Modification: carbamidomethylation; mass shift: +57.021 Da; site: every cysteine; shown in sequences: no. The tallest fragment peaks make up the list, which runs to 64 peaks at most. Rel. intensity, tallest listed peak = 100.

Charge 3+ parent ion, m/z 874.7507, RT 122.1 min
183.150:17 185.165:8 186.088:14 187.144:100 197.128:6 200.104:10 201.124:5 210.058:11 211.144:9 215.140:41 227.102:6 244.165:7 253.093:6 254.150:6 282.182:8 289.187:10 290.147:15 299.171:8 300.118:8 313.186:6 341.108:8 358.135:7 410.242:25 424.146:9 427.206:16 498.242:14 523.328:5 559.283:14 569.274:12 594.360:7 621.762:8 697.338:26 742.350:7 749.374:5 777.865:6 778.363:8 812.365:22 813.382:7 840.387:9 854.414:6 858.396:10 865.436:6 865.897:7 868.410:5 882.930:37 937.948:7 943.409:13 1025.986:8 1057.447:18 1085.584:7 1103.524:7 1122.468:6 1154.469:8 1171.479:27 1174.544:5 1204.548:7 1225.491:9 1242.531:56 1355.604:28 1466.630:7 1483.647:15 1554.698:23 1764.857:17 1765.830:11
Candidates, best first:
* TLGQGDGTQPIAQIANNMDQAAHDR | 0.99
Modifications: none
Chemical formula: C106H172N36O40S
Error: +1.9 ppm
Intensity explained: 83%
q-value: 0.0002
Taxon: Caenorhabditis elegans
Neutral mass: 2621.230 Da
Assignments: internal-PI-CO at 183.150, internal-GQ at 186.088, a_2 at 187.144, b_2-H2O at 197.128, internal-AQ at 200.104, internal-PI at 211.144, b_2 at 215.140, a_3 at 244.165, internal-HD at 253.093, b_3-H2O at 254.150, internal-PIA at 282.182, y_2 at 290.147, internal-LGQ at 299.171, internal-IAQ at 313.186, internal-GQGD at 358.135, internal-QPIA at 410.242, y_3 at 427.206, y_4 at 498.242, internal-PIAQI at 523.328, y_5 at 569.274, internal-PIAQIA at 594.360, y_11^2 at 621.762, y_6 at 697.338, y_13^2 at 742.350, y_14^2 at 777.865, y_14^2 isotope at 778.363, y_7 at 812.365, b_9-H2O at 840.387, b_9 at 858.396, y_16^2 at 882.930, y_17-H2O^2 at 937.948, y_8 at 943.409, y_19^2 at 1025.986, y_9 at 1057.447, y_10-NH3 at 1154.469, y_10 at 1171.479, y_23^2 at 1204.548, y_11-NH3 at 1225.491, y_11 at 1242.531, y_12 at 1355.604, y_13-NH3 at 1466.630, y_13 at 1483.647, y_14 at 1554.698, y_16 at 1764.857

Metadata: Species in the dataset: Caenorhabditis elegans and Homo sapiens. Protease for the digest: trypsin. Acquisition: HCD on Q Exactive HF.